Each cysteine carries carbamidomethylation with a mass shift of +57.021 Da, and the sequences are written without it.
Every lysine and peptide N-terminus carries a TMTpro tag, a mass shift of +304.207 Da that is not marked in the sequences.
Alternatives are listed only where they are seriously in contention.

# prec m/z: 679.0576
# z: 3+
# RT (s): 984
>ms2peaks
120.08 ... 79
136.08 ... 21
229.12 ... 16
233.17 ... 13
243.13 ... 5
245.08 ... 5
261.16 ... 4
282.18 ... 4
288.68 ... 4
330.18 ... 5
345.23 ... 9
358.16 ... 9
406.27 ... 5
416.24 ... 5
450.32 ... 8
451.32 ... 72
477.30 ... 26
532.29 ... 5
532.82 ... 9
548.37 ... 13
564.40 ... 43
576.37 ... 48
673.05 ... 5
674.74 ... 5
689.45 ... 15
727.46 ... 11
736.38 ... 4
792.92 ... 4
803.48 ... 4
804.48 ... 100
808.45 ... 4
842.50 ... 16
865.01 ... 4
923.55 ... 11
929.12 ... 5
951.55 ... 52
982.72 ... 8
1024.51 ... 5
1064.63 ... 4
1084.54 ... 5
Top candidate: TAVLDFIEDYLK
ID confidence: 99%
PTMs: only the fixed ones
Formula: C83[13C]14H153N15[15N]4O27
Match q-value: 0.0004
Protein: Syntaxin-18 (STX18, Q9P2W9)
Taxon: Homo sapiens
Observed mass: 2034.151 Da
Assigned peaks: 120.08 imm F | 136.08 imm Y | 229.12 internal LD | 243.13 internal IE | 245.08 internal ED | 261.16 internal FI | 358.16 internal IED | 451.32 y1 | 477.30 b2 | 548.37 a3 | 564.40 y2 | 576.37 b3 | 673.05 precursor-H2O³⁺ | 689.45 b4 | 727.46 y3 | 804.48 b5 | 842.50 y4 | 923.55 a6 | 951.55 b6 | 1064.63 b7

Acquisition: The analysed material came from Homo sapiens. Experimental condition: run type: fraction series; material: spinal cord tissue; extract: high-pH reversed-phase peptide fraction; fraction: 05. Digestion: trypsin. Mass spectrometer: Orbitrap Astral. Fragmentation method: HCD.